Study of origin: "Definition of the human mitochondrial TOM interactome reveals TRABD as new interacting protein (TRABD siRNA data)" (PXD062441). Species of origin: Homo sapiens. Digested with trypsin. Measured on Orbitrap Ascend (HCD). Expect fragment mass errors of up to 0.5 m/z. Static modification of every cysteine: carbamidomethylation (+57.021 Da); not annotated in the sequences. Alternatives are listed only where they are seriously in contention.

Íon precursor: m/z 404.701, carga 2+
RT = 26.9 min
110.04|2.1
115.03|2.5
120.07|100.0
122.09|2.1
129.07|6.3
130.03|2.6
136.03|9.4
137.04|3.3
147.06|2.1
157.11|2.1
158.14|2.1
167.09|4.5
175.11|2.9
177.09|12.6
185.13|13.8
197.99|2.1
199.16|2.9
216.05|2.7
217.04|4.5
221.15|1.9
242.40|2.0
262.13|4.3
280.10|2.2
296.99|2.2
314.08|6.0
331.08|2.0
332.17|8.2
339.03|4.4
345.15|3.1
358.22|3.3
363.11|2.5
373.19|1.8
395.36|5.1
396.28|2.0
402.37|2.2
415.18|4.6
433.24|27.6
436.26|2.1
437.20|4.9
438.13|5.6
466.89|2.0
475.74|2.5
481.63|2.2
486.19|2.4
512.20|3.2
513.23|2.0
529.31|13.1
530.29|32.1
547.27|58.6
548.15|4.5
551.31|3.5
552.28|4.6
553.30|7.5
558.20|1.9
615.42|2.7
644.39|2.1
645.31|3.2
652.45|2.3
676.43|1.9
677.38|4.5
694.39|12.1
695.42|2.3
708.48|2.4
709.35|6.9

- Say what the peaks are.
  115.03 -> b2 | 120.07 -> imm. F | 167.09 -> y1-18 | 185.13 -> y1 | 262.13 -> b3 | 332.17 -> y2 | 358.22 -> b4-18 | 433.24 -> y3 | 529.31 -> y4-18 | 530.29 -> y4-17 | 547.27 -> y4 | 548.15 -> y4 iso1 | 694.39 -> y5 | 695.42 -> y5 iso1

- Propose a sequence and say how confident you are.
  GGFNTFR(+10.01) (prob. 99%)

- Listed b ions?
  b2 and b3.

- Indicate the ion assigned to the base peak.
  m/z 120.07 is assigned as imm. F, that is, the immonium ion of phenylalanine.

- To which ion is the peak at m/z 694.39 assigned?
  Ion y5 is the peak at m/z 694.39: the last 5 residues (FNTFR), charge 1+.